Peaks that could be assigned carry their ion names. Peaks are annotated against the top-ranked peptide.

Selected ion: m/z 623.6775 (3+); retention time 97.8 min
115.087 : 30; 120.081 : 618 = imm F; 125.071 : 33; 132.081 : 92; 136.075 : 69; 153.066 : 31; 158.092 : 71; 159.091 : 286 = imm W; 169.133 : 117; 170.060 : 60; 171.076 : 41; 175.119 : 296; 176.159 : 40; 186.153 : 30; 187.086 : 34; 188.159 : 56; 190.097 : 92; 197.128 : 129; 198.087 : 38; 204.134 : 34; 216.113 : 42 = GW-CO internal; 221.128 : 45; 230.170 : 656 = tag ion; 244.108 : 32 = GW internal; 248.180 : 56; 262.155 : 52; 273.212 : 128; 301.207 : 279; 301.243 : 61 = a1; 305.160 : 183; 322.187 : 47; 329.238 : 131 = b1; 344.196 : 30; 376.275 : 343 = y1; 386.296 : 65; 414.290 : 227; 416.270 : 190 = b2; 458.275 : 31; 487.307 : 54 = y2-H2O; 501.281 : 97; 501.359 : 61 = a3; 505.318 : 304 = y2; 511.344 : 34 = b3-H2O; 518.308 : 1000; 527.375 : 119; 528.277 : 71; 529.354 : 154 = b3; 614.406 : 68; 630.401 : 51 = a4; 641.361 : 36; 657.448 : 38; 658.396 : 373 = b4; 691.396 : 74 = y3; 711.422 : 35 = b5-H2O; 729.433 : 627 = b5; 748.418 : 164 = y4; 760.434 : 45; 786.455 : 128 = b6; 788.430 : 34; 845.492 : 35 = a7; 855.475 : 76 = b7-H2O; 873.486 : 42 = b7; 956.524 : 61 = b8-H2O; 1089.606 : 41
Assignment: (+229.16)-VSIEAGSTFGWEK(+229.16) (confidence 0.99)
Elemental formula: C80[13C]8H135N17[15N]2O25
Monoisotopic mass: 1868.0086 Da
Error: +1.1 ppm
Intensity explained: 54%
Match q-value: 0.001

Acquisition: Digestion of the proteins employed trypsin. Run on Q Exactive, fragmented with HCD.